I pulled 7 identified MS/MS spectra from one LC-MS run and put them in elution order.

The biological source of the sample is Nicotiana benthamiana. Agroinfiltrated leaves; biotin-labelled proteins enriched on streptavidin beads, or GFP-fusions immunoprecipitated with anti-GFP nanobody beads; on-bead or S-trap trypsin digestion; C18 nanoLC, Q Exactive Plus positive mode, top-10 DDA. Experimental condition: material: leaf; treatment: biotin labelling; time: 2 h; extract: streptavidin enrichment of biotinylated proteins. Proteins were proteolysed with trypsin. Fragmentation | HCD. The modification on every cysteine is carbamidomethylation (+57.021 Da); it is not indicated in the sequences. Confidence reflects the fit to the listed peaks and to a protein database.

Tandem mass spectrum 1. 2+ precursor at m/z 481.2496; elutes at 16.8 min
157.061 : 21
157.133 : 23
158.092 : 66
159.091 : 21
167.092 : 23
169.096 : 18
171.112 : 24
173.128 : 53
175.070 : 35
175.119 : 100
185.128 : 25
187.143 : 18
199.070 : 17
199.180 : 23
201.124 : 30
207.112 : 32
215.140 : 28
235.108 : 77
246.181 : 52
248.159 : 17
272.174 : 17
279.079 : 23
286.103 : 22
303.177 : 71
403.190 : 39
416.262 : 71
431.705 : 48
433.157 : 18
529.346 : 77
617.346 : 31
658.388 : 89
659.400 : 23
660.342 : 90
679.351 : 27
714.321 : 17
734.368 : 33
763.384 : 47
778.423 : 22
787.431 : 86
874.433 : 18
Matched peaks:
y1 +R	175.119
y3 +GA	303.177
y4 +L	416.262
y5 +L	529.346
y6 +E	658.388
y7 +E	787.431
b2 +SS	175.070
b4 +EE	433.157
y1-NH3	158.092
b2-H2O	157.061
b3-H2O	286.103
internal-LG	171.112
Proposed peptides:
1. SSEELLGAR | confident, 99%
Modifications: none; Intensity explained: 43%; Cleavages seen: 6 of 8

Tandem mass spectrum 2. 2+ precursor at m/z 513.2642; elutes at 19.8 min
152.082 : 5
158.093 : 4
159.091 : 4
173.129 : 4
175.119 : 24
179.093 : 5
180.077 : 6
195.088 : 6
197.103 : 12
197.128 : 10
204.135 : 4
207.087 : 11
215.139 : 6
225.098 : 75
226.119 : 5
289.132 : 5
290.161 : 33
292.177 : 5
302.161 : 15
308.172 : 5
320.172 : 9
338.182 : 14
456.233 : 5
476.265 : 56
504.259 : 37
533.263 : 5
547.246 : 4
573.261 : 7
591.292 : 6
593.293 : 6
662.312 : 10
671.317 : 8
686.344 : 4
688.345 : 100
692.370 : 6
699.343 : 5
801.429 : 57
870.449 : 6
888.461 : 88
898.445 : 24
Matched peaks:
y1 +R	175.119
y4 +GLM	476.265
y5 +D	591.292
y6 +P	688.345
y7 +L	801.429
y8 +S	888.461
b2 +HS	225.098
b3 +L	338.182
y1-NH3	158.093
y2-NH3	289.132
y6-NH3	671.317
y8-H2O	870.449
b2-H2O	207.087
b3-H2O	320.172
a2	197.103
parent-H2O 2+	504.259
Proposed peptides:
1. HSLPDGLMR | confident, 99%
Modifications: none; Intensity explained: 73%; Cleavages seen: 6 of 8

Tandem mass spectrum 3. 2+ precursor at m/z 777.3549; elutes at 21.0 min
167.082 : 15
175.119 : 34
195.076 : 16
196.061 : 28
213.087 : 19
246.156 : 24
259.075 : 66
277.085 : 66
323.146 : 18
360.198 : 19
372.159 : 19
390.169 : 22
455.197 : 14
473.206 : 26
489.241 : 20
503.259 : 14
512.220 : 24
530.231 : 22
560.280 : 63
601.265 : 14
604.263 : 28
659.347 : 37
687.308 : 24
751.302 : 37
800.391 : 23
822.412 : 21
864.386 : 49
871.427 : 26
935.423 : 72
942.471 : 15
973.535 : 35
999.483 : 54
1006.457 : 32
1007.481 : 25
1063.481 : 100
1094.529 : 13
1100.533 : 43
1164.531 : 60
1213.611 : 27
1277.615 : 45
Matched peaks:
y1 +R	175.119
y3 +AN	360.198
y4 +E	489.241
y5 +D	604.263
y6 +M[+15.9949]	751.302
y7 +L	864.386
y8 +A	935.423
y9 +A	1006.457
y10 +G	1063.481
y11 +T	1164.531
y12 +L	1277.615
b2 +EM[+15.9949]	277.085
b3 +L	390.169
y6-CH4SO	687.308
y7-CH4SO	800.391
y8-CH4SO	871.427
y10-CH4SO	999.483
y11-CH4SO	1100.533
y12-CH4SO	1213.611
b2-CH4SO	213.087
b2-H2O	259.075
b3-H2O	372.159
b4-H2O	473.206
b5-H2O	530.231
b6-H2O	601.265
Proposed peptides:
1. EM[+15.9949]LTGAALM[+15.9949]DEANR | fairly confident, 90%
Modifications: oxidation on M2 and oxidation on M9; Intensity explained: 72%; Cleavages seen: 11 of 13

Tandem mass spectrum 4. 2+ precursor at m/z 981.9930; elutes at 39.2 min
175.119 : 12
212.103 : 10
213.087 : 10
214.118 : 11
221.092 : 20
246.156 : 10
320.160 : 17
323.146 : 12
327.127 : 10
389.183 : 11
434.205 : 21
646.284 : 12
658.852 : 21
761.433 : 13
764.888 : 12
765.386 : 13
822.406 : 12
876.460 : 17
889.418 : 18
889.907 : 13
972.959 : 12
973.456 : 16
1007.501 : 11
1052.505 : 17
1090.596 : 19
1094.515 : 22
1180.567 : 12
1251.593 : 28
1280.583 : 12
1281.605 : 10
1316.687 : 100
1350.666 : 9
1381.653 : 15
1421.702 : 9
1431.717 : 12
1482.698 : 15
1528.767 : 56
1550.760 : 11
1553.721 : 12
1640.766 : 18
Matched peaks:
y1 +R	175.119
y10	1052.505
y11 +Q	1180.567
y12 +A	1251.593
y13 +V	1350.666
y14 +A	1421.702
y15 +E	1550.760
Proposed peptides:
1. ELGIEAVAQGDADLVSYGR | fairly confident, 90%
Modifications: none; Intensity explained: 14%; Cleavages seen: 7 of 18
Looks chimeric with: YGVNPDPETLDMVTLAAR (2+, m/z 981.49): b2 221.092, y2 246.156, b3 320.160, b4 434.205, b6 646.284, y7 761.433, y8 876.460, y10 1090.596, y12 1316.687, y13 1431.717, y14 1528.767

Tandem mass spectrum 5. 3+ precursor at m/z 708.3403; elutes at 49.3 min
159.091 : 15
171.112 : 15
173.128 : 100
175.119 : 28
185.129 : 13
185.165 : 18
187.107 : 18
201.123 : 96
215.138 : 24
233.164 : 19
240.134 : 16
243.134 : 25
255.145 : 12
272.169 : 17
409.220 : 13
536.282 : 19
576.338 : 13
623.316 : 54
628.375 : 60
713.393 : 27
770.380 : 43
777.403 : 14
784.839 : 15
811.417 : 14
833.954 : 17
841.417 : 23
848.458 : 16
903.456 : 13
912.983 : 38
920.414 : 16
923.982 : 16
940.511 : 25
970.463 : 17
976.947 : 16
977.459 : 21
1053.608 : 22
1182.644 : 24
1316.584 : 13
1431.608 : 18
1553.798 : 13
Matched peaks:
y1 +R	175.119
y2 +P	272.169
y4 +TY	536.282
y5 +S	623.316
y6 +F	770.380
y7 +A	841.417
y8 +E	970.463
y10 +WC	1316.584
y11 +D	1431.608
y12 2+ +H	784.839
y15 2+ +GTI	920.414
y16 2+ +I	976.947
b2 +GL	171.112
y2-NH3	255.145
internal-GTIH	409.220
imm. W	159.091
Proposed peptides:
1. GLIGTIHDWCEAFSTYPR | confident, 99%
Modifications: only the fixed ones; Intensity explained: 33%; Cleavages seen: 12 of 17

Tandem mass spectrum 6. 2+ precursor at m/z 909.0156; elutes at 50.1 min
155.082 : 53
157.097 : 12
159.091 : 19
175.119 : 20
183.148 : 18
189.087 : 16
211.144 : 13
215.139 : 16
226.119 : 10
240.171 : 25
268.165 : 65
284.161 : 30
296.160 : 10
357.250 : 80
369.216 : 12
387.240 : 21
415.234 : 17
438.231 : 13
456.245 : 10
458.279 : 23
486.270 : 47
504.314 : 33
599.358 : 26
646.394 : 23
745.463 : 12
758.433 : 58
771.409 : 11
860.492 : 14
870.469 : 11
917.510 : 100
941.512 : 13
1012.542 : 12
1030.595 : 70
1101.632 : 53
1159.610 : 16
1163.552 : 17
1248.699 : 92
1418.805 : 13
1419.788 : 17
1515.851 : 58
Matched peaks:
y3 +PLK	357.250
y4 +F	504.314
y6 +AA	646.394
y7 +V	745.463
y8 +D	860.492
y9 +G	917.510
y10 +I	1030.595
y11 +A	1101.632
y12 +F	1248.699
y14 +GI	1418.805
y15 +P	1515.851
y15 2+	758.433
b2 +TS	189.087
b5 +IPG	456.245
b3-H2O	284.161
b5-H2O	438.231
internal-PG	155.082
internal-IP-CO	183.148
internal-IP	211.144
internal-IPG	268.165
internal-PGIF	415.234
internal-PGIFA	486.270
internal-PGIFAI	599.358
Proposed peptides:
1. TSIPGIFAIGDVAAFPLK | confident, 99%
Modifications: none; Intensity explained: 78%; Cleavages seen: 13 of 17

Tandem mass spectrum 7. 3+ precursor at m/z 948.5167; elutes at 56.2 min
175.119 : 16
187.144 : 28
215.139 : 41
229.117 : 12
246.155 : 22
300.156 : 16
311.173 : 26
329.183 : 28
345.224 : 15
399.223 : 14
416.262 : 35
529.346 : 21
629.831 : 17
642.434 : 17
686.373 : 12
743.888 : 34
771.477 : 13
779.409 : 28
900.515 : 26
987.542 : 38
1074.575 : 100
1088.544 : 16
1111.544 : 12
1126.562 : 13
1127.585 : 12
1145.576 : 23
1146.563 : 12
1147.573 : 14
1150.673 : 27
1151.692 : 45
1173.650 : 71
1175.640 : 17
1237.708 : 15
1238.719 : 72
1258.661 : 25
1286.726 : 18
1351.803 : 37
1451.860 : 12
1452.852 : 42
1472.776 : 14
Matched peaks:
y1 +R	175.119
y2 +A	246.155
y3 +V	345.224
y4 +A	416.262
y5 +L	529.346
y6 +L	642.434
y7 +E	771.477
y8 +E	900.515
y9 +S	987.542
y10 +S	1074.575
y11 +V	1173.650
y12 +I	1286.726
y14 +DA	1472.776
b2 +TI	215.139
b10	1088.544
b11 +G	1145.576
b12 +L	1258.661
b12 2+	629.831
b13 2+ +I	686.373
b14 2+ +D	743.888
b15 2+ +A	779.409
a2	187.144
internal-ID	229.117
internal-ELG	300.156
internal-GLID	399.223
Proposed peptides:
1. TITSEEGKELGLIDAIVSSEELLAVAR | confident, 99%
Modifications: none; Intensity explained: 64%; Cleavages seen: 18 of 26